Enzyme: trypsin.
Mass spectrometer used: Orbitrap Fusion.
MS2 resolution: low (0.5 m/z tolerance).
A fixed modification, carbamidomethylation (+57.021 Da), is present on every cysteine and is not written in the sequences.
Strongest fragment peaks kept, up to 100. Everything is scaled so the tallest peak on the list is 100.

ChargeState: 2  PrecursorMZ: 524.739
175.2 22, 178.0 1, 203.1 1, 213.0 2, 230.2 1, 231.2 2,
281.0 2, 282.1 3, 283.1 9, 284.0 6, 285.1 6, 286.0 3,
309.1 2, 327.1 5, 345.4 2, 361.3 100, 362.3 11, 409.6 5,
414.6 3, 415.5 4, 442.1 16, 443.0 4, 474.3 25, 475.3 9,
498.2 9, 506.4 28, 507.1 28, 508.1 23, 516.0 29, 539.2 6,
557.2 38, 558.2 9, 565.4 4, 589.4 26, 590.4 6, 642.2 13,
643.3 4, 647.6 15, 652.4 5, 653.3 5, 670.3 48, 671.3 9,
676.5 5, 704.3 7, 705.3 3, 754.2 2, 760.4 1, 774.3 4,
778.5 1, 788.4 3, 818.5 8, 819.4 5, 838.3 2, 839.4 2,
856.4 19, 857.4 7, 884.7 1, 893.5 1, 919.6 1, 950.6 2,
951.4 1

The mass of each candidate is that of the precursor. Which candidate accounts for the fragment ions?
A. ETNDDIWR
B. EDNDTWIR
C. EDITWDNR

A
Matched b and y ion counts: 10 for A, 4 for B and 4 for C.

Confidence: very high
Peaks accounted for:
ion	m/z
y(1)	175.2
b(2)-H2O	213.0
b(3)-H2O	327.1
y(2)	361.3
y(2) iso1	362.3
b(4)-H2O	442.1
b(4)-H2O iso1	443.0
y(3)	474.3
y(3) iso1	475.3
parent-H2O++	516.0
b(5)-H2O	557.2
y(4)	589.4
y(4) iso1	590.4
b(6)-H2O	670.3
y(5)	704.3
y(5) iso1	705.3
y(6)	818.5
b(7)-H2O	856.4